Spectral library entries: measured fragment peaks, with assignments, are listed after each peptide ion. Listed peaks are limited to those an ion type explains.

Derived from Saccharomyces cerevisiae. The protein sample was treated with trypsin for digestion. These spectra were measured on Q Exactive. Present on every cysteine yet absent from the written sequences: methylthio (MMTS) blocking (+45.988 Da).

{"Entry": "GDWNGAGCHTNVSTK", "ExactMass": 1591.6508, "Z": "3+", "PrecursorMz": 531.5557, "ions": [[110.071, 19, "immonium H"], [129.102, 60, "y1-H2O"], [130.086, 27, "y1-NH3"], [145.060, 9, "a2"], [147.112, 38, "y1"], [159.091, 100, "immonium W"], [173.054, 10, "b2"], [230.148, 6, "y2-H2O"], [248.159, 14, "y2"], [335.194, 12, "y3"], [341.120, 7, "b3-H2O"], [496.713, 6, "y9^2"], [548.298, 8, "y5"], [560.746, 27, "y11^2"], [609.253, 9, "y12-NH3^2"], [617.766, 12, "y12^2"], [649.349, 16, "y6"], [786.419, 10, "y7"], [992.421, 11, "y9"]]}
Estimated probability: 99%